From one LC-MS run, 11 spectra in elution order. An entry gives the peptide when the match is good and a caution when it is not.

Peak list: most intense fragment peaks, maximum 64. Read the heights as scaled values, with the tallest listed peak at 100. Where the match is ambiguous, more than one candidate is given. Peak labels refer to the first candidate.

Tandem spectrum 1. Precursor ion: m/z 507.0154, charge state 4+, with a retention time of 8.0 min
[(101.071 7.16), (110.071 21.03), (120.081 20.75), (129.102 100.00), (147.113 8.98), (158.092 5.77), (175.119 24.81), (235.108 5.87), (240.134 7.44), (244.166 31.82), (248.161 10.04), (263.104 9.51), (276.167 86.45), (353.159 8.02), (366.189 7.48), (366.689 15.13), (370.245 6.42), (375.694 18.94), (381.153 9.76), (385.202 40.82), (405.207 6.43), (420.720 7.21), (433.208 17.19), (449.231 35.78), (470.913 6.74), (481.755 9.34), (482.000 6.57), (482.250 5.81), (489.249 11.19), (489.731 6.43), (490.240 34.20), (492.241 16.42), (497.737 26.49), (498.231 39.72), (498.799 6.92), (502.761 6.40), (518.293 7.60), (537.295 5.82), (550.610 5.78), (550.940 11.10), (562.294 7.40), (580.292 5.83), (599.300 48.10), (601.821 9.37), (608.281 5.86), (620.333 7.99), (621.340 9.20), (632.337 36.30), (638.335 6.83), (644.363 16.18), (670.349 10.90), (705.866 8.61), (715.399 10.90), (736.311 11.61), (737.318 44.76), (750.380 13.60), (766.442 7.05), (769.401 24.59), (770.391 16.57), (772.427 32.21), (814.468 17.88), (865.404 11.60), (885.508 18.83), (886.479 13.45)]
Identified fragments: 175.119 [y1 +R]; 537.295 [y9^2]; 601.821 [y10^2 +E]; 670.349 [y11^2 +H]; 705.866 [y12^2 +A]; 470.913 [y12^3]; 770.391 [y13^2 +E]; 580.292 [y15^3 +AQ]; 599.300 [y16^3 +G]; 158.092 [y1-NH3]; 502.761 [parent-NH3^4]; 101.071 [immonium Q]; 110.071 [immonium H]
First choice: TKGAQEAHEAVRPTDMKR (confidence 90%)
Probably mixed in: KAVAPVAETK, charge 2, m/z 507.30; its peaks: 147.113 [y1]; 248.161 [y2]; 370.245 [b4]; 644.363 [y6]; 715.399 [y7]; 766.442 [b8]; 814.468 [y8]; 885.508 [y9]

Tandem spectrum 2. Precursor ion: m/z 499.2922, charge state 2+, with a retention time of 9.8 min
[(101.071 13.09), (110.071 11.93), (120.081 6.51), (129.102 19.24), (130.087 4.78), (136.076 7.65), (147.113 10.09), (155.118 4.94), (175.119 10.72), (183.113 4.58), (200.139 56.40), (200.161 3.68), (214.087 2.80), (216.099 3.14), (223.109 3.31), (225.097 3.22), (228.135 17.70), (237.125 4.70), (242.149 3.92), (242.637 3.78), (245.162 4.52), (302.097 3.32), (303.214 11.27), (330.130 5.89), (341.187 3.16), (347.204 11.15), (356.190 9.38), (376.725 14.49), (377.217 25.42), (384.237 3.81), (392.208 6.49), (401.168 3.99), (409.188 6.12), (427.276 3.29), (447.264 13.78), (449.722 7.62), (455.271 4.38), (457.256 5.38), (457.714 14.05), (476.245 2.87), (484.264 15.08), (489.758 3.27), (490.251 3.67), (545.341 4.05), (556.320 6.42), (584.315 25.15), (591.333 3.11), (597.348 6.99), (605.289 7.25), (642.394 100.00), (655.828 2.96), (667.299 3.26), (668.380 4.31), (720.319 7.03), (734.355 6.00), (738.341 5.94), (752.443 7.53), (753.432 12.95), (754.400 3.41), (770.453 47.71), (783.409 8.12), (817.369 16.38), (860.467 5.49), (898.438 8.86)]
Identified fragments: 175.119 [y1 +R]; 303.214 [y2 +K]; 545.341 [y4 +IE]; 642.394 [y5 +P]; 770.453 [y6 +Q]; 228.135 [b2 +NI]; 356.190 [b3 +Q]; 752.443 [y6-H2O]; 753.432 [y6-NH3]; 376.725 [y6-H2O^2]; 377.217 [y6-NH3^2]; 200.139 [a2]; 242.149 [int. IQ]; 101.071 [immonium Q]
First choice: NIQPIEKR (confidence 70%); something else (confidence 30%)
Probably mixed in: VDDALHATR, charge 2, m/z 499.26; its peaks: 330.130 [b3]; 347.204 [y3]; 401.168 [b4]; 484.264 [y4]; 597.348 [y5]; 668.380 [y6]; 783.409 [y7]; 898.438 [y8]

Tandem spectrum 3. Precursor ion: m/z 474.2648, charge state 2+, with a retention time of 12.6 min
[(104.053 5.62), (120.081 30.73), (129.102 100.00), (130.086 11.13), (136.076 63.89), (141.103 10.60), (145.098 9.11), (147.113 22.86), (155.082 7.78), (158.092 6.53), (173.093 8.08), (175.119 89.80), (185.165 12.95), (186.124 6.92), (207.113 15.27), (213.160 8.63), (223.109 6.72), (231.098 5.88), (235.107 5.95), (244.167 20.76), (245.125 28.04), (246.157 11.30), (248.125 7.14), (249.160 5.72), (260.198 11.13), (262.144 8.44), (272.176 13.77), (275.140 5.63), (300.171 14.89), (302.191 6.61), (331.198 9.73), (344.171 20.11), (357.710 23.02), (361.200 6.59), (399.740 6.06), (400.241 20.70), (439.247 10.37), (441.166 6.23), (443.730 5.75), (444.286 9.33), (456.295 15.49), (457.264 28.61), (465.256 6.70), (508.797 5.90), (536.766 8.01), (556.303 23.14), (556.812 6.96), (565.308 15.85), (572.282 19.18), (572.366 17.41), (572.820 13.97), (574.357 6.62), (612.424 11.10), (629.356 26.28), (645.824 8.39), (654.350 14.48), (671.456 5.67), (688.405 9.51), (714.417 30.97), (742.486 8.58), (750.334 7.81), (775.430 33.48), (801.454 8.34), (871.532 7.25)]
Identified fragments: none
First choice: unassigned

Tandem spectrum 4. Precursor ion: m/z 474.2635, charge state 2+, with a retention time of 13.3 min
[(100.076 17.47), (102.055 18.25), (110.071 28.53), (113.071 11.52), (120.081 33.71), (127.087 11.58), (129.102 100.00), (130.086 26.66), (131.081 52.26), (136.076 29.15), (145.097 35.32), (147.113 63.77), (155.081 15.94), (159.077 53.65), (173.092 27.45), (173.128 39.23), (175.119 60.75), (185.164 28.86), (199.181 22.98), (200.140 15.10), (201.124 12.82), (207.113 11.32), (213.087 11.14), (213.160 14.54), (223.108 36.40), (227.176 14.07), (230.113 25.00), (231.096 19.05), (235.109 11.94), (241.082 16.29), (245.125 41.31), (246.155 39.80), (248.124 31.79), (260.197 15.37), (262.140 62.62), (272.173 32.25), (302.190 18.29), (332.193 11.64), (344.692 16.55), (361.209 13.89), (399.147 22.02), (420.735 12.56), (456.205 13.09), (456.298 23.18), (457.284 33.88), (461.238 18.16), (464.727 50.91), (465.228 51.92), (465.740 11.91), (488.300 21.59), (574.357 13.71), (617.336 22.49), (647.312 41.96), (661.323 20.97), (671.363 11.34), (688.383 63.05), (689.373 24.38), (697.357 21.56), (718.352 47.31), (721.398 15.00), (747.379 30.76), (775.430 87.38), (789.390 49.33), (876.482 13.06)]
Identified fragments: 147.113 [y1 +K]; 260.197 [y2 +L]; 574.357 [y5 +SNL]; 775.430 [y7 +SN]; 876.482 [y8 +T]; 173.092 [b2 +AT]; 129.102 [y1-H2O]; 130.086 [y1-NH3]; 155.081 [b2-H2O]; 145.097 [a2]
First choice: ATSNSNLLK (confidence 85%); something else (confidence 15%)

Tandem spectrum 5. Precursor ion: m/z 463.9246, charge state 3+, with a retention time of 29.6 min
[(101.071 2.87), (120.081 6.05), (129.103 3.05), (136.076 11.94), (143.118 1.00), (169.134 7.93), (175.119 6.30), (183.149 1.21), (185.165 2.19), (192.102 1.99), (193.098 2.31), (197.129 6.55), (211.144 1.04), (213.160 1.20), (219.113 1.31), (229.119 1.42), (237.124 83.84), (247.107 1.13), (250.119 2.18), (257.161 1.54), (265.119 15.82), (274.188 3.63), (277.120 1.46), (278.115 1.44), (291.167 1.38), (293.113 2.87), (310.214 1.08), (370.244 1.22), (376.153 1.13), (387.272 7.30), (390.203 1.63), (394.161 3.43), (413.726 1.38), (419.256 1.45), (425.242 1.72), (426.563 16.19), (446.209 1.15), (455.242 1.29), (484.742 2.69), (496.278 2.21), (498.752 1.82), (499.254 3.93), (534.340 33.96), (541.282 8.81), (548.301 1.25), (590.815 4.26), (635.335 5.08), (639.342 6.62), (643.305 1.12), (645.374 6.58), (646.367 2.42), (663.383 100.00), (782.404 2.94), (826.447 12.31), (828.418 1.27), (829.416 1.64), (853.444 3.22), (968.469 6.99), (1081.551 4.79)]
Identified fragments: none
First choice: not identified

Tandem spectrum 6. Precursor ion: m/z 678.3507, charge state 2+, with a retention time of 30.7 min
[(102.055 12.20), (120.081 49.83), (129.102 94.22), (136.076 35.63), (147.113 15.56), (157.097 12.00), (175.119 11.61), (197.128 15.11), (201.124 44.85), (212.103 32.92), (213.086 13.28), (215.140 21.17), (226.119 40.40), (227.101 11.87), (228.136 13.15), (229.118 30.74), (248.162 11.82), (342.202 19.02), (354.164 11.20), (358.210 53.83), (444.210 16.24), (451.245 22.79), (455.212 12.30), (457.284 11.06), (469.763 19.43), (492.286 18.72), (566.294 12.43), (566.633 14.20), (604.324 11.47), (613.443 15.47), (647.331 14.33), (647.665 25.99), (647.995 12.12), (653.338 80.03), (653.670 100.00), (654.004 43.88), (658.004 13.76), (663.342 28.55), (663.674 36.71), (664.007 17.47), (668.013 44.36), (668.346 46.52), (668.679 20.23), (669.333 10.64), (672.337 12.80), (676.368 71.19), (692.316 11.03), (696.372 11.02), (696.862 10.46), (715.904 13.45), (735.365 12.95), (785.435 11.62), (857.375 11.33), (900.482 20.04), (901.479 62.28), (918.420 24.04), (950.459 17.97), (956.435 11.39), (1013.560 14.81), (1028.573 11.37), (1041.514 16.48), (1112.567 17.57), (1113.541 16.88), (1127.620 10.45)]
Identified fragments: 147.113 [y1 +K]; 248.162 [y2 +T]; 1041.514 [y9]; 1112.567 [y10 +A]; 129.102 [y1-H2O]; 226.119 [b2-H2O]; 227.101 [b2-NH3]; 669.333 [parent-H2O^2]; 102.055 [immonium E]; 120.081 [immonium F]
First choice: DKADAAFEFITK (confidence 50%); something else (confidence 50%)

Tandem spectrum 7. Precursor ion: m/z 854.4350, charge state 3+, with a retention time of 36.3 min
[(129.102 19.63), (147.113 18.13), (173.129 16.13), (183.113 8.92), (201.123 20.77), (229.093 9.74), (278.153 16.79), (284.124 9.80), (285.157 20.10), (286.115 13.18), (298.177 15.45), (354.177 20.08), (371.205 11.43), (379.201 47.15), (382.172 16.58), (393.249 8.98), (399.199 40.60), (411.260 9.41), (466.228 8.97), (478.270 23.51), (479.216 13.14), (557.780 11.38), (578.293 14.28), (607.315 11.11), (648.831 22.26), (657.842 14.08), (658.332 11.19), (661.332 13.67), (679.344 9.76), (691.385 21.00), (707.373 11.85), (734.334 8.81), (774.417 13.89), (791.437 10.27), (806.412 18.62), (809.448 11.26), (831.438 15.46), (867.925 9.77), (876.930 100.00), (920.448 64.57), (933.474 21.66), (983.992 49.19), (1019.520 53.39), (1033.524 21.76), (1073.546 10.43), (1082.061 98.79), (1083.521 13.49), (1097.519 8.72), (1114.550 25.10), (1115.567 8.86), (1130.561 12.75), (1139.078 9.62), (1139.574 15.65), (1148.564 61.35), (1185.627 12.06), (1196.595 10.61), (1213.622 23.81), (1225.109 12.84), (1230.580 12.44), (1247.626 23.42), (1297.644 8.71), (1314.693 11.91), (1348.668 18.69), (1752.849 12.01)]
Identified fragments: none
First choice: no confident match

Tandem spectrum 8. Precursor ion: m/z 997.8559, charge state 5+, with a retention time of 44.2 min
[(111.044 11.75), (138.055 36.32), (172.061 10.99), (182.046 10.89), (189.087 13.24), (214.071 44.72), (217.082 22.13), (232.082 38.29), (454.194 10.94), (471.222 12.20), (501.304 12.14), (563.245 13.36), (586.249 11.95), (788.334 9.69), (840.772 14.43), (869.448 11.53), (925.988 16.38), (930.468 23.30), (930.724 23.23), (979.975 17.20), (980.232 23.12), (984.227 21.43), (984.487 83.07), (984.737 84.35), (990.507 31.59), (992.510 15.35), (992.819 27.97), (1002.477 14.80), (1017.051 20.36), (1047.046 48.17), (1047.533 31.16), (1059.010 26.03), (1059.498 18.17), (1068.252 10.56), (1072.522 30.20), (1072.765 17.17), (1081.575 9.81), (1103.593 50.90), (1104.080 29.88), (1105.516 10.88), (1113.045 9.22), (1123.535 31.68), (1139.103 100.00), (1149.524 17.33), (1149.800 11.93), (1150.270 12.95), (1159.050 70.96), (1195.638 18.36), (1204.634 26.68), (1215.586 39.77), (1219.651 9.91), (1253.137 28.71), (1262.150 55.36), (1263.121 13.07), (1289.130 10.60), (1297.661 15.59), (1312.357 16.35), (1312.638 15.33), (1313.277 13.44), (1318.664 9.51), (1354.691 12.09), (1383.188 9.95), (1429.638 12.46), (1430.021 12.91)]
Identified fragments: none
First choice: no reliable match

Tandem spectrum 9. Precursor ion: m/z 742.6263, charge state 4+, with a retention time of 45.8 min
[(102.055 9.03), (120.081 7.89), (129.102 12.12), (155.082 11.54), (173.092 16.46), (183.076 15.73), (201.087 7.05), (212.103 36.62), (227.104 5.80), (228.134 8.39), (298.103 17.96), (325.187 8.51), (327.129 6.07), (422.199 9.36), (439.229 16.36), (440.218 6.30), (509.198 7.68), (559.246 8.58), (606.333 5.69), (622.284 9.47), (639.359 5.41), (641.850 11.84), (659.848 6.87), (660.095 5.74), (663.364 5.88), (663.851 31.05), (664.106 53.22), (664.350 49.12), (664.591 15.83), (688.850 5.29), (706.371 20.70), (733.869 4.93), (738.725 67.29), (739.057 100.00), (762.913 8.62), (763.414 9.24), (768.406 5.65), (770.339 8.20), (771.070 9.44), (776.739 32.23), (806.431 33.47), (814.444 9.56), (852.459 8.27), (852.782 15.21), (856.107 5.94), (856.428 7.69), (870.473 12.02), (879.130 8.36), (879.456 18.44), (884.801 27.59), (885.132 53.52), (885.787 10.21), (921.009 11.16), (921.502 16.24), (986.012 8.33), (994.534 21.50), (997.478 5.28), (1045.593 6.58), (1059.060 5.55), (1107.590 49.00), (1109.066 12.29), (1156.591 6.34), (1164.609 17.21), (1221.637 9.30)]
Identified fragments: none
First choice: unidentified

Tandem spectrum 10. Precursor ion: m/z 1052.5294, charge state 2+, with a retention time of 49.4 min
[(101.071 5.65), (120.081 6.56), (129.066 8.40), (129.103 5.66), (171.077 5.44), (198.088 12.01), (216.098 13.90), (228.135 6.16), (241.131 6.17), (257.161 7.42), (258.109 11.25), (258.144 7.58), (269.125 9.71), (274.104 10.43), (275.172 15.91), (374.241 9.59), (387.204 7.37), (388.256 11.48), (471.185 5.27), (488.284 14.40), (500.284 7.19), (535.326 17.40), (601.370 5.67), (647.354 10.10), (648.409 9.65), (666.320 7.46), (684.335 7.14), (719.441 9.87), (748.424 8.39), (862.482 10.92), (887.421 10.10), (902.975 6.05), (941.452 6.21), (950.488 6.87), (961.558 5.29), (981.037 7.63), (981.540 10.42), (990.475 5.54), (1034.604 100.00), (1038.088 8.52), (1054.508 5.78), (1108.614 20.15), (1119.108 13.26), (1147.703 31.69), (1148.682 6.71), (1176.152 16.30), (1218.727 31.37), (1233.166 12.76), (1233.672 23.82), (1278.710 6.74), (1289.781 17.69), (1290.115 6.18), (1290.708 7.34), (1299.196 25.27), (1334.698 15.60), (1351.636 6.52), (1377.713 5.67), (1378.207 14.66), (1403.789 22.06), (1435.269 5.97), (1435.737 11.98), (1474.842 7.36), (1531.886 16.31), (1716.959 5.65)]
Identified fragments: none
First choice: none found

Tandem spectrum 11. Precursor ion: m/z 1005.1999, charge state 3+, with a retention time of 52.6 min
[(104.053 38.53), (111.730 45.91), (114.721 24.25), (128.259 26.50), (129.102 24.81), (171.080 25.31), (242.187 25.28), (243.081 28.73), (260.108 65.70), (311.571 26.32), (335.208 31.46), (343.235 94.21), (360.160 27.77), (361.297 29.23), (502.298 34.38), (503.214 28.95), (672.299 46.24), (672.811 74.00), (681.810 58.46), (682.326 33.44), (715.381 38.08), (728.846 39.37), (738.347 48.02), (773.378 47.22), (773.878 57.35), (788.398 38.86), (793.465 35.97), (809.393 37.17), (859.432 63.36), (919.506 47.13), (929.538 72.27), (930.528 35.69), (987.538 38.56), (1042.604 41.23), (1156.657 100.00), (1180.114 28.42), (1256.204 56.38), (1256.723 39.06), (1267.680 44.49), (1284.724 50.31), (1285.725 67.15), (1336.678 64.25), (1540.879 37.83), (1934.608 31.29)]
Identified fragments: 343.235 [y3 +PVK]; 929.538 [y8]; 1042.604 [y9 +I]; 1156.657 [y10 +N]; 1284.724 [y11 +Q]; 260.108 [b2 +MQ]; 773.378 [b13^2]; 129.102 [y1-H2O]; 1267.680 [y11-NH3]; 243.081 [b2-NH3]; 672.299 [b11-H2O^2]; 672.811 [b11-NH3^2]; 728.846 [b12-H2O^2]; 104.053 [immonium M]; 773.878 [b13^2+i]; 1285.725 [y11+i]
First choice: MQMNPHFIFNTLAAIQNITLEKDPVK (confidence 90%)

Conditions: The study covers Cellulophaga lytica and Pseudosulfitobacter pseudonitzschiae. Protease: trypsin. Measured on Orbitrap Exploris 480 (HCD).